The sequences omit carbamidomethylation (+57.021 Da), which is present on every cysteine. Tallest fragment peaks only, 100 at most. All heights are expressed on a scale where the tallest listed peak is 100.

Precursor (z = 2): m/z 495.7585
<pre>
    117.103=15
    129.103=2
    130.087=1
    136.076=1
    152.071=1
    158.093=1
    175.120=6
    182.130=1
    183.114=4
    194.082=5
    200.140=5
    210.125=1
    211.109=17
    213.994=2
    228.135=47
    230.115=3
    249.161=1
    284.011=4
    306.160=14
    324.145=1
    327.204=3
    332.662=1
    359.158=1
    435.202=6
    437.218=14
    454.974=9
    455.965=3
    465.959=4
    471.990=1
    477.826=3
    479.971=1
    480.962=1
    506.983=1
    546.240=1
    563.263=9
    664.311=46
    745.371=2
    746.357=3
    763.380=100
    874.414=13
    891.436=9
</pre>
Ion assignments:
175.120  y1+ +R
306.160  y2+ +M
435.202  y3+ +E
563.263  y4+ +Q
664.311  y5+ +T
332.662  y5++
763.380  y6+ +V
891.436  y7+ +Q
228.135  b2+ +VQ
327.204  b3+ +V
158.093  y1-NH3+
546.240  y4-NH3+
324.145  y5-NH3++
745.371  y6-H2O+
746.357  y6-NH3+
874.414  y7-NH3+
437.218  y7-H2O++
210.125  b2-H2O+
211.109  b2-NH3+
200.140  a2+
230.115  int TQ
359.158  int TQE
Candidate peptides: {"VQVTQEMR": 0.99}
Modified residues: none; Elemental formula: C40H71N13O14S; Monoisotopic mass: 989.4964 Da; Share of listed intensity explained: 83%; Bonds covered: 7 of 7; Source protein: C-Jun-amino-terminal kinase-interacting protein 3 (MAPK8IP3, Q9UPT6); Position in protein: 319-326; Organism: Homo sapiens; Observed mass: 989.502 Da; Stretches of unproven order: none

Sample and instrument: The sample was prepared from Homo sapiens. Ion dissociation was performed by HCD.